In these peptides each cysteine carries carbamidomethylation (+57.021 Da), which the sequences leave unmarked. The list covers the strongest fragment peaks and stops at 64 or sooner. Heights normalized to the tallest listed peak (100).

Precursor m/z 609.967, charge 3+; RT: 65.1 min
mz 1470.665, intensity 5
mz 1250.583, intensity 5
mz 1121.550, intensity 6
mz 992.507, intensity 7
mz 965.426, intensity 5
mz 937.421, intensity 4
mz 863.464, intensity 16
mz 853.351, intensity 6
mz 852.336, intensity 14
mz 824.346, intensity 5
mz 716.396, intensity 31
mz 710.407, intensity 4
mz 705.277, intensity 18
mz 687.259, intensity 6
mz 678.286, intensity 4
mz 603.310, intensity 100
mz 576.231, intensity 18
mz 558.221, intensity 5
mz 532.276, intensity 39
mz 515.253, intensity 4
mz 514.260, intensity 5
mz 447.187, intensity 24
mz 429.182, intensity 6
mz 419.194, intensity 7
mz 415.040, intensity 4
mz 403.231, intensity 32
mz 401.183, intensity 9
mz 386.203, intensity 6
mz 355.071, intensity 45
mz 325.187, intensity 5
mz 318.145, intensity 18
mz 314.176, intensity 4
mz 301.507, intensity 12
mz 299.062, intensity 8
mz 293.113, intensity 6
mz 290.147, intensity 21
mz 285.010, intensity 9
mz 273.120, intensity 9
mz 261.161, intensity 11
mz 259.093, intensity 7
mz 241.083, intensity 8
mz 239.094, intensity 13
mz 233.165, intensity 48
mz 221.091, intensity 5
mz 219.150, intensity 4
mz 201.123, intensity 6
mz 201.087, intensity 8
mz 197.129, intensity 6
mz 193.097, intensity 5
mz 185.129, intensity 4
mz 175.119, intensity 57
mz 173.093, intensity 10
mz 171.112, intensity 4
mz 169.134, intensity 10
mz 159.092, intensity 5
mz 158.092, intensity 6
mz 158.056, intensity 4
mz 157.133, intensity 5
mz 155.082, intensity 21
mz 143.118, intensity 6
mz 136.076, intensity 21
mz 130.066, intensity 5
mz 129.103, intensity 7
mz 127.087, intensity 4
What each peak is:
y1+ +R: 175.12
y2+ +D: 290.15
y3+ +L: 403.23
y4+ +E: 532.28
y5+ +A: 603.31
y6+ +L: 716.40
y7+ +F: 863.46
y8+ +E: 992.51
y9+ +E: 1121.55
y10+ +E: 1250.58
y12+ +GY: 1470.67
b2+ +FL: 261.16
b8+: 965.43
y1-NH3+: 158.09
y2-NH3+: 273.12
y3-NH3+: 386.20
y4-H2O+: 514.26
y4-NH3+: 515.25
a2+: 233.17
PG-CO internal: 127.09
PG internal: 155.08
LA-CO internal: 157.13
AE-CO internal: 173.09
LA internal: 185.13
GY-CO internal: 193.10
AE internal: 201.09
GY internal: 221.09
EE-H2O internal: 241.08
EE internal: 259.09
YE internal: 293.11
PGY internal: 318.15
PGYE internal: 447.19
PGYEE internal: 576.23
PGYEEE internal: 705.28
imm. Y: 136.08
Likeliest peptide: FLPGYEEEFLAELDR [very strong, 99%]
Calculated mass: 1826.8727 Da
Share of listed intensity explained: 72%
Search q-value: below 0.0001
From protein: M20/M25/M40 family metallo-hydrolase (OGH68_07065, A0ABY6I5I4)
Position in protein: 320-334
Protein's organism: Streptomyces peucetius

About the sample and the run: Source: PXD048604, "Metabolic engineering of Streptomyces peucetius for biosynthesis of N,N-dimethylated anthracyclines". Organism: Streptomyces peucetius subsp. caesius. Enzyme used for proteolysis: trypsin. Fragmentation: HCD; instrument: Q Exactive HF.